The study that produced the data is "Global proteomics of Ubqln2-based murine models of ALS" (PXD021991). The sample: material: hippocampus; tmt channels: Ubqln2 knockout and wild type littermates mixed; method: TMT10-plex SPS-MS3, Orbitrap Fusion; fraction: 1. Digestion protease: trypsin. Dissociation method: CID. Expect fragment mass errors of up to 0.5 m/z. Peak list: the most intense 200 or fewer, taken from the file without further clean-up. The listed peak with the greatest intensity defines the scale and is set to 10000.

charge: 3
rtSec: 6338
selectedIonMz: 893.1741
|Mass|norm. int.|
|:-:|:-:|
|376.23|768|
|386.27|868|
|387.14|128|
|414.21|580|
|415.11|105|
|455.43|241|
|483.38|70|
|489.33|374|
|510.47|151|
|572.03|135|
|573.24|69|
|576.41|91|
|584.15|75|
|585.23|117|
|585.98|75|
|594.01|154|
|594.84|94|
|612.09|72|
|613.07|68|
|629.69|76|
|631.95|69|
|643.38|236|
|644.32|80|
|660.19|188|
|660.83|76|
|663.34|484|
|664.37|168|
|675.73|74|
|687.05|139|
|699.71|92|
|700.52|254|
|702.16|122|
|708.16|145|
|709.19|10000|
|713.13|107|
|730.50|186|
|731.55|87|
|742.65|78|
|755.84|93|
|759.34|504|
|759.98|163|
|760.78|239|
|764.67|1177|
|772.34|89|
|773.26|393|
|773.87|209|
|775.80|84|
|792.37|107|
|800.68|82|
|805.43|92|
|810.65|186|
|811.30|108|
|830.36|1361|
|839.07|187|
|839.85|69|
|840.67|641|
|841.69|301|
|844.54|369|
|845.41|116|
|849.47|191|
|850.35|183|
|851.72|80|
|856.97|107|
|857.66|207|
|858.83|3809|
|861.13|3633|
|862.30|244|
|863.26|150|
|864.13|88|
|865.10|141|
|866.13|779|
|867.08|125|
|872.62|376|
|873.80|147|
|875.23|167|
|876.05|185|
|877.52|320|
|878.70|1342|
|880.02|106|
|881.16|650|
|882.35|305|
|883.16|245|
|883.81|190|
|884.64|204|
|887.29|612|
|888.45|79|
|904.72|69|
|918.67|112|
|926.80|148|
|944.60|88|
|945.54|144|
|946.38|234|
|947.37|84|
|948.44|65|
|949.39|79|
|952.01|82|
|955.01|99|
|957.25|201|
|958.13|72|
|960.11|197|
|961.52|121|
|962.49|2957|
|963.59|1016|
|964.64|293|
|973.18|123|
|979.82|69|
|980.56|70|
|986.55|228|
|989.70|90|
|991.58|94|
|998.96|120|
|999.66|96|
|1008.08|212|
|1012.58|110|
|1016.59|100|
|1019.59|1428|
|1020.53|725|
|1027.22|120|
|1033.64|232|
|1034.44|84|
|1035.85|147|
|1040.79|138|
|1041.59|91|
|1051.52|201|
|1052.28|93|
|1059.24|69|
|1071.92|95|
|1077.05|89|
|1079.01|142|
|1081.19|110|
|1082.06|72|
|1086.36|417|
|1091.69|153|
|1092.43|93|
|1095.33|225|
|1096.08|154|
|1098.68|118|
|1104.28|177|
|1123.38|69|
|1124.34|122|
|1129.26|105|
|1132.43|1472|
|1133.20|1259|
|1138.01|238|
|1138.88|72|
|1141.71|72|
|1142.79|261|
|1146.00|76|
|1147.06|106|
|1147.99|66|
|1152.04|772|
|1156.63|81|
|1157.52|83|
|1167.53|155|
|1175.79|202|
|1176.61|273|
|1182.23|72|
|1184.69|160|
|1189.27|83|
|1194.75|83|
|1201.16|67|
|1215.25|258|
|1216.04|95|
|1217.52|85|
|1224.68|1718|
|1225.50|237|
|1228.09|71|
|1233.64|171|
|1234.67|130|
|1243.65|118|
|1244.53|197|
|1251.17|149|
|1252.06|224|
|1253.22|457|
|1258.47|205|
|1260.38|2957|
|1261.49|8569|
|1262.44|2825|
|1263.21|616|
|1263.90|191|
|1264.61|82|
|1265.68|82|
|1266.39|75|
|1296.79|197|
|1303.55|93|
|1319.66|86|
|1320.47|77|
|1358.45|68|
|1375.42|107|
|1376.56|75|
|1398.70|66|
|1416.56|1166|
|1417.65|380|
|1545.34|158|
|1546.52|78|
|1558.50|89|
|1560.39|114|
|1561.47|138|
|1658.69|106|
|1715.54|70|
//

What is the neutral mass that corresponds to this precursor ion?
First m/z − 1.00728, then × 3: 2676.500 Da.

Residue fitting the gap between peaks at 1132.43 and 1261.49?
gap=129.06; residue=glutamate (E); residue mass=129.04

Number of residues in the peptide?
The peptide is 18 residues long.

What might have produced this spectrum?
[TMT6plex]-PSPTFMELEPK[TMT6plex]PTTSSIK[TMT6plex], very high, 99%

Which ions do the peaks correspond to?
y1 376.23, a2 386.27, b2 414.21, b2 M+1 415.11, y2 489.33, y4 663.34, y4 M+1 664.37, y9++ 709.19, b5 759.34, y10-H2O++ or y5 764.67, y11++ 830.36, b11++ 858.83, parent-H2O+++ 887.29, y7 962.49, y7 M+1 963.59, b14++ 1008.08, b7 1019.59, b7 M+1 1020.53, y14++ 1033.64, b15++ 1051.52, b8 1132.43, b9 1261.49, b9 M+1 1262.44, y9 1416.56, y9 M+1 1417.65

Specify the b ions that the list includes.
b2, b5, b7, b8, b9, b11, b14 and b15.

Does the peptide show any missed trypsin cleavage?
None present.

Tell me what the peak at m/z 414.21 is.
The signal at m/z 414.21 corresponds to b2, namely the first 2 residues (PS), charge 1+.

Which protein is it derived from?
Ankyrin-3 (ANK3, Q12955, Homo sapiens), residues 2196 to 2213 (not unique: other genes encoding it, 1).